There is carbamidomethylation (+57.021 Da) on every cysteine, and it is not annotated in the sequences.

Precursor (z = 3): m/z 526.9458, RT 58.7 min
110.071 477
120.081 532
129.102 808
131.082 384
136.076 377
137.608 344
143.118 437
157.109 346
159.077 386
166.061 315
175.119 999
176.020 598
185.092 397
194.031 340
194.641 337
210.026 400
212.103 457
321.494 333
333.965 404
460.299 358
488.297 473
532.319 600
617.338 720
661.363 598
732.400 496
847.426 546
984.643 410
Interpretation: RFALETEAEQKTR - firm, 99%
Chemical formula: C67H111N21O23 | Backbone bonds with an ion: 6 of 12 | Protein: Phosphotyrosine protein phosphatase I domain-containing protein (LtaPh_0102000, A0A640K8P2) | Observed mass: 1577.816 Da | Residues whose order the peaks leave open: R1-L4, T6-E7, Q10-T12
Peak identities: 120.081 = F immonium; 157.109 = y1-18; 175.119 = y1; 460.299 = a4; 488.297 = b4; 532.319 = y4; 617.338 = b5; 661.363 = y5; 732.400 = y6; 847.426 = b7

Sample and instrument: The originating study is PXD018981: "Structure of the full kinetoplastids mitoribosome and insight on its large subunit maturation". The study's record names Leishmania tarentolae and Trypanosoma cruzi cruzi. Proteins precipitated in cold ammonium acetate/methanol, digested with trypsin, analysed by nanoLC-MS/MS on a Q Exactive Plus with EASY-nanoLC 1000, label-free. The peptides result from digestion with trypsin. Peptides were fragmented with HCD.